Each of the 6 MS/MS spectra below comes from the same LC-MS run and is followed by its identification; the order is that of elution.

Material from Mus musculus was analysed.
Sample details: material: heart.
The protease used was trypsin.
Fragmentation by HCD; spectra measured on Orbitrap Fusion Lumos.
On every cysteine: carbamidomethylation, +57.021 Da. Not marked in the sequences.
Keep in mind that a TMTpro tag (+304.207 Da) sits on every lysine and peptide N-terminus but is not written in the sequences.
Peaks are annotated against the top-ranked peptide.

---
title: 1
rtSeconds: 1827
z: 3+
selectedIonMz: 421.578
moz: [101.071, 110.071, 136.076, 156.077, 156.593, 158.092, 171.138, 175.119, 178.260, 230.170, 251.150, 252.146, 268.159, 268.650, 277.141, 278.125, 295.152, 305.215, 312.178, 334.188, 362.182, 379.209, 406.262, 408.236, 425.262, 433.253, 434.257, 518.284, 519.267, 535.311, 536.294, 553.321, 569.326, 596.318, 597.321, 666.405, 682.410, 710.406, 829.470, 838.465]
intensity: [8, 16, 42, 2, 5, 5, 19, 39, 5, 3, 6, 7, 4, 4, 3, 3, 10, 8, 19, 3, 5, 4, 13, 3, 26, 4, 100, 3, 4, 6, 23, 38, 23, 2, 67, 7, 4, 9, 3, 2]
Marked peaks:
y(1) +R	175.119
y(2) +H	312.178
y(2)^2+	156.593
y(3) +L	425.262
y(4) +Q	553.321
y(5) +I	666.405
y(6) +Y	829.470
b(1) +E	434.257
b(2) +Y	597.321
b(3) +I	710.406
b(4) +Q	838.465
y(1)-NH3	158.092
y(2)-NH3	295.152
y(3)-NH3	408.236
y(4)-H2O	535.311
y(4)-NH3	536.294
y(4)-NH3^2+	268.650
a(1)	406.262
a(2)	569.326
a(3)	682.410
int LH	251.150
int QLH	379.209
Imm-Q	101.071
Imm-H	110.071
Imm-Y	136.076
intact tag	305.215
Sequences that fit:
1. EYIQLHR 0.99
Order not fixed by the main ion series: none

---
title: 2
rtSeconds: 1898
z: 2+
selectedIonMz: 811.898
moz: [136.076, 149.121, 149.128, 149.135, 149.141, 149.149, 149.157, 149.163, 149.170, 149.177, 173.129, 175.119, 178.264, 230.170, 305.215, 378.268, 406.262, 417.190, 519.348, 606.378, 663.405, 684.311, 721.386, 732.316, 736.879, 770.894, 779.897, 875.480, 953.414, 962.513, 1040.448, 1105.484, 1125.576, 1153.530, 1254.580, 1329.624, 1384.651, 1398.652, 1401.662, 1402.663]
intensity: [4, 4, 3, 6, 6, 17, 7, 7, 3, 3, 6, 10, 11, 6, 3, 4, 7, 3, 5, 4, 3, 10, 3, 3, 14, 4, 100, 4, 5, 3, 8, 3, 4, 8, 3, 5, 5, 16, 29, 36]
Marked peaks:
y(1) +R	175.119
y(5)	684.311
b(1) +T	406.262
b(2) +L	519.348
b(3) +S	606.378
b(4) +G	663.405
y(3)-NH3	417.190
y(8)-CH4SO	953.414
y(9)-CH4SO	1040.448
y(10)-CH4SO	1153.530
b(6)-CH4SO	875.480
b(7)-CH4SO	962.513
b(8)-CH4SO	1125.576
a(1)	378.268
parent-CH4SO^2+	779.897
Imm-Y	136.076
intact tag	305.215
Sequences that fit:
1. TLSGM(+15.99)ESYCVR 0.90
Order not fixed by the main ion series: M5-E6, S7-V10

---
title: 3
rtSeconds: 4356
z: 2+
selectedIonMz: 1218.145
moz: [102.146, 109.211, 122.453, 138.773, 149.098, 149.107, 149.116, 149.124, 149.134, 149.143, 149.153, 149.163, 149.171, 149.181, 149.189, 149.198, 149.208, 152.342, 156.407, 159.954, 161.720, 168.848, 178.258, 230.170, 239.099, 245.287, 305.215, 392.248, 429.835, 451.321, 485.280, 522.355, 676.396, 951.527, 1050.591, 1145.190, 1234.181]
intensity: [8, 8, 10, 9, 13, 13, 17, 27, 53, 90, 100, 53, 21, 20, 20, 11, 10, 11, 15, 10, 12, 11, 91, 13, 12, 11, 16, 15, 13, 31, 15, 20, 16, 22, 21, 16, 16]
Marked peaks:
y(1) +K	451.321
y(2) +A	522.355
b(1) +S	392.248
b(4) +IGN	676.396
b(6) +FQ	951.527
b(7) +V	1050.591
intact tag	305.215
Sequences that fit:
1. SIGNFQVFDEDTGQAAK 0.90
Order not fixed by the main ion series: I2-N4, F5-Q6, F8-A15

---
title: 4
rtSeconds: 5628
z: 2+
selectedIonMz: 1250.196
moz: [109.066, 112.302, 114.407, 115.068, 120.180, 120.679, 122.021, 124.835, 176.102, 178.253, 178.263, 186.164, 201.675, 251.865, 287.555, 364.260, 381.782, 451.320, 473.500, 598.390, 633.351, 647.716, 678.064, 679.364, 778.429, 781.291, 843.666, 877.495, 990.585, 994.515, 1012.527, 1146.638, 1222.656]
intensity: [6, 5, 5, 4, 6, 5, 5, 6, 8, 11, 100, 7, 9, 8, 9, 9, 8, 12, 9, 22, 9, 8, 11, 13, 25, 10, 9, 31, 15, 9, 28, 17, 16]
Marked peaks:
y(1) +K	451.320
y(2) +F	598.390
y(6)	1012.527
y(8) +PL	1222.656
b(4)	679.364
b(5) +V	778.429
b(6) +V	877.495
b(7) +L	990.585
y(6)-H2O	994.515
b(9)-H2O	1146.638
Sequences that fit:
1. TGESVVLSSIPLPSDDFK 0.90
Order not fixed by the main ion series: T1-S4, S8-I10, P11-L12, P13-D16

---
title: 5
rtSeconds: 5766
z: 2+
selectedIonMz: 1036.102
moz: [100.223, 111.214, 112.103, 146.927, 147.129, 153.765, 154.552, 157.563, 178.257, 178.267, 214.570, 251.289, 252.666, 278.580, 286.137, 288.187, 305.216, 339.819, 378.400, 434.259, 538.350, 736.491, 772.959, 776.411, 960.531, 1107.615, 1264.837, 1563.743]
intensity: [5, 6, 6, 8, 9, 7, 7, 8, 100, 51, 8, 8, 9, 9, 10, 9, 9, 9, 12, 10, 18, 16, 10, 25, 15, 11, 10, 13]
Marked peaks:
y(2) +SK	538.350
y(4) +VV	736.491
b(1) +E	434.259
b(4) +VQD	776.411
b(6) +LA	960.531
b(7) +F	1107.615
intact tag	305.216
Sequences that fit:
1. EVQDLAFLDVVSK 0.99
Order not fixed by the main ion series: V2-D4, L5-A6, L8-D9, S12-K13

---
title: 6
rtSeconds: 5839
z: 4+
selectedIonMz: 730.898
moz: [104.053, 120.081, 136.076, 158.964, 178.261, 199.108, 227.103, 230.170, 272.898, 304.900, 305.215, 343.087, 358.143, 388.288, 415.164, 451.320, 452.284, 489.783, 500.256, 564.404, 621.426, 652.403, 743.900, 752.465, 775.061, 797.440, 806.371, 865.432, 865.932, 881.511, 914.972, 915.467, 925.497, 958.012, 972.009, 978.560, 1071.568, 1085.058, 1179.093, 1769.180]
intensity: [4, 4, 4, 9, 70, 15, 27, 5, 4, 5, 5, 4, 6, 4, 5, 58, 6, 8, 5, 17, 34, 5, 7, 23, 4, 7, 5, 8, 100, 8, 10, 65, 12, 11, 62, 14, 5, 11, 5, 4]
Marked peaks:
y(1) +K	451.320
y(2) +I	564.404
y(3) +G	621.426
y(4) +M	752.465
y(5) +E	881.511
y(6) +P	978.560
y(6)^2+	489.783
b(1) +F	452.284
b(3) +SI	652.403
b(6) +ASD	925.497
b(10)^2+	743.900
b(12)^2+ +ED	865.932
b(13)^2+ +V	915.467
b(14)^2+ +L	972.009
b(16)^2+ +PE	1085.058
b(18)^2+ +MG	1179.093
int PE-CO	199.108
int PE	227.103
int PEM	358.143
int PEMG	415.164
Imm-M	104.053
Imm-F	120.081
Imm-Y	136.076
intact tag	305.215
Sequences that fit:
1. FSIASDYRLEEDVLPEMGIK 0.99
Order not fixed by the main ion series: S2-I3, A4-D6, Y7-E10, E11-D12